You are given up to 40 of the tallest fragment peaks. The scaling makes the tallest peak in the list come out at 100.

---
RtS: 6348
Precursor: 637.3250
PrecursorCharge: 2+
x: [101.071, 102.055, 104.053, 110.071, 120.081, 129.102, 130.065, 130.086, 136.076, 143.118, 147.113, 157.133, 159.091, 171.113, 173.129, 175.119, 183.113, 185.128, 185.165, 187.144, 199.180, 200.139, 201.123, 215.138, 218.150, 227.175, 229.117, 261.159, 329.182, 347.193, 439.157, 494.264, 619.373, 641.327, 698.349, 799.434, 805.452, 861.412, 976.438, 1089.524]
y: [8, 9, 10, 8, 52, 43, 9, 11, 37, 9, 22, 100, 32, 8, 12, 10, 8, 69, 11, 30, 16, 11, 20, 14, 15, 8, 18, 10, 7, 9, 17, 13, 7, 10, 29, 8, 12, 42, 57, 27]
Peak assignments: 102.055 Imm-E, 120.081 Imm-F, 129.102 y1-H2O, 130.086 y1-NH3, 136.076 Imm-Y, 147.113 y1, 157.133 a2, 185.128 b2, 199.180 internal LI-CO, 200.139 y2-H2O, 201.123 y2-NH3, 218.150 y2, 227.175 internal LI, 229.117 internal ID, 329.182 y3-H2O, 347.193 y3, 494.264 y4, 641.327 y5, 698.349 y6, 861.412 y7, 976.438 y8, 1089.524 y9
Possible identities:
1) ALIDYGFFEAK, confident
Mods: none
Formula: C62H88N12O17
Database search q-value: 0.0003
Neutral mass: 1272.635 Da
Order taken from the database: A1-L2

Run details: Protease used: trypsin.